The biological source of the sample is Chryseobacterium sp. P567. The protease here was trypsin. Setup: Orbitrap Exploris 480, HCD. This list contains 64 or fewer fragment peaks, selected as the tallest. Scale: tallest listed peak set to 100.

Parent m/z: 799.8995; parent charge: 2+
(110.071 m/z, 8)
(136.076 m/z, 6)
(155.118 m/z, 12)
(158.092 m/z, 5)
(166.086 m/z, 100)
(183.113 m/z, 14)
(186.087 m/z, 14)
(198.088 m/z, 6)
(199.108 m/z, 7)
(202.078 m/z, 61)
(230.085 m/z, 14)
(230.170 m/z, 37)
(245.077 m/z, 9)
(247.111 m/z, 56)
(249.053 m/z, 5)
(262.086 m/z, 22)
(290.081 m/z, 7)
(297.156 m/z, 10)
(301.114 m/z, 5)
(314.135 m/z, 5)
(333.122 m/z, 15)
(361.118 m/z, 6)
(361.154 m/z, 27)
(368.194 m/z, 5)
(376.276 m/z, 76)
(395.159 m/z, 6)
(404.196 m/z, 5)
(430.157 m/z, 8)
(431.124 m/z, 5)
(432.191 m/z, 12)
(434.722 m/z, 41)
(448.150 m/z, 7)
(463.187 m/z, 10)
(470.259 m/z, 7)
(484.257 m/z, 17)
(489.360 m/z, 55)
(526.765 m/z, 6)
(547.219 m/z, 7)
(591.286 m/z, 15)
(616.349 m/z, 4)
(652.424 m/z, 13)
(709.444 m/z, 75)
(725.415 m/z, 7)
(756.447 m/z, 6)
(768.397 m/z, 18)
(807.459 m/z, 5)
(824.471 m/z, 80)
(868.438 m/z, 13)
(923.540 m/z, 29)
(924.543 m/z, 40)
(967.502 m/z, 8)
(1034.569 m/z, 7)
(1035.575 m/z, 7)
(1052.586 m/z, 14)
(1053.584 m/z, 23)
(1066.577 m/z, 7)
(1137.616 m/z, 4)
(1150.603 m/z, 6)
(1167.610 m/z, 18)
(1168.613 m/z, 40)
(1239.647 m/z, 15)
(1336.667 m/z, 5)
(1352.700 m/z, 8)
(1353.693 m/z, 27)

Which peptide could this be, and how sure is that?
VM[Oxidation]NADEVDGYLK[TMT6plex]
Reliability: 99%

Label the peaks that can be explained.
immonium Y	136.076
internal NA-CO	158.092
b2-CH4SO	183.113
internal NA	186.087
tag ion	230.170
internal DE	245.077
b2	247.111
internal M[Oxidation]N	262.086
b3-CH4SO	297.156
internal NAD	301.114
internal M[Oxidation]NA	333.122
b3	361.154
b4-CH4SO	368.194
y1	376.276
a4	404.196
internal NADE	430.157
b4	432.191
internal M[Oxidation]NAD	448.150
y2	489.360
b5	547.219
y3	652.424
y4	709.444
y5	824.471
y6	923.540
y7-H2O	1034.569
y7-H2O iso1	1035.575
y7	1052.586
y8	1167.610
y10	1352.700

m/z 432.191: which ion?
m/z 432.191 is identified as b4, representing the first 4 residues (VMNA), charge 1+.

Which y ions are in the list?
y1, y2, y3, y4, y5, y6, y7, y8 and y10.